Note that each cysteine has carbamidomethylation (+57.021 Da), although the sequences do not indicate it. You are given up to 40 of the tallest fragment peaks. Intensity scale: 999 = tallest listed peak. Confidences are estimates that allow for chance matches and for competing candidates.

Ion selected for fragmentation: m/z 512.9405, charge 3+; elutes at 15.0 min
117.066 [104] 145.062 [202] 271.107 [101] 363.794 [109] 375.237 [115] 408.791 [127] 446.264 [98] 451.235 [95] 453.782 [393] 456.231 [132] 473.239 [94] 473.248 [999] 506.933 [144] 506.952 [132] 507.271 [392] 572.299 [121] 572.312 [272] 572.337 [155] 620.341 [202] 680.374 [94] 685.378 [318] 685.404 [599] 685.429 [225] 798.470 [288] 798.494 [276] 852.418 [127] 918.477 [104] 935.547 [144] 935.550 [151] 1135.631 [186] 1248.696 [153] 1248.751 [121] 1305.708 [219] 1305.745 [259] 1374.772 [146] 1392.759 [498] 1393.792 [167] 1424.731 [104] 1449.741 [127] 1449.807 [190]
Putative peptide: SGSGLEAHLIVPNSR (firm, 99%)
Modified residues: none; Mass error: -3.9 ppm; Intensity explained: 59%; Cleavages seen: 10 of 14; Source protein: Beta-1,3-glucan-binding protein (P81182); Protein positions: 358-372
Peak annotations:
117.066 [104][a2+] 145.062 [202][b2+] 271.107 [101][b4-H2O+] 363.794 [109][?] 375.237 [115][?] 408.791 [127][?] 446.264 [98][?] 451.235 [95][int. LEAH] 453.782 [393][?] 456.231 [132][y4-NH3+] 473.239 [94][?] 473.248 [999][y4+] 506.933 [144][precursor-H2O+++] 506.952 [132][?] 507.271 [392][precursor-NH3+++] 572.299 [121][?] 572.312 [272][y5+] 572.337 [155][?] 620.341 [202][?] 680.374 [94][?] 685.378 [318][?] 685.404 [599][y6+] 685.429 [225][?] 798.470 [288][?] 798.494 [276][y7+] 852.418 [127][b9+] 918.477 [104][?] 935.547 [144][y8+] 935.550 [151][?] 1135.631 [186][y10+] 1248.696 [153][y11+] 1248.751 [121][?] 1305.708 [219][?] 1305.745 [259][y12+] 1374.772 [146][y13-H2O+] 1392.759 [498][y13+] 1393.792 [167][?] 1424.731 [104][?] 1449.741 [127][?] 1449.807 [190][y14+]

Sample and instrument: The sample comes from Penaeus vannamei. Recorded for this sample: material: hemolymph. Digested with trypsin. Note that the instrument was TripleTOF 5600.